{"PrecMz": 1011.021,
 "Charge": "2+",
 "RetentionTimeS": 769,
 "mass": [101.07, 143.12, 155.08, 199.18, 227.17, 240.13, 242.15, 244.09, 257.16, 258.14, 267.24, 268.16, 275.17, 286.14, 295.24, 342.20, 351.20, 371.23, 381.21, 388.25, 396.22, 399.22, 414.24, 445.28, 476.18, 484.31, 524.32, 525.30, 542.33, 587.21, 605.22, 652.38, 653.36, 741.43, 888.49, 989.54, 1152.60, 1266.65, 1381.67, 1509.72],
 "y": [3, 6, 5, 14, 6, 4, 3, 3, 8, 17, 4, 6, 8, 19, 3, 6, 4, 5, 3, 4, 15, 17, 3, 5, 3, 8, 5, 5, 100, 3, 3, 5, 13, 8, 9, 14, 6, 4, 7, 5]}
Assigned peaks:
y5: 542.33
int. LDG: 286.14
y2-NH3: 258.14
b4: 399.22
int. QPGI: 396.22
a2: 199.18
y9: 989.54
y6-NH3: 653.36
y8: 888.49
y2: 275.17
y7: 741.43
y2-H2O: 257.16
y12: 1381.67
b2: 227.17
y10: 1152.60
int. PGI: 268.16
b3: 342.20
int. PG: 155.08
y13: 1509.72
y3-NH3: 371.23
y5-NH3: 525.30
y4: 445.28
y11: 1266.65
y3: 388.25
imm Q: 101.07
int. QD: 244.09
b4-H2O: 381.21
int. IQ: 242.15
First choice: LLDGIQDNYTFAQPGIQK
Conf.: secure
Mods: none; Molecular formula: C91H141N23O29; Theoretical neutral mass: 2020.0266 Da; Share of listed intensity explained: 86%; Bond coverage: 14 of 17

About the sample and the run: The proteins underwent trypsin digestion. The peptides were measured on Orbitrap Fusion Lumos.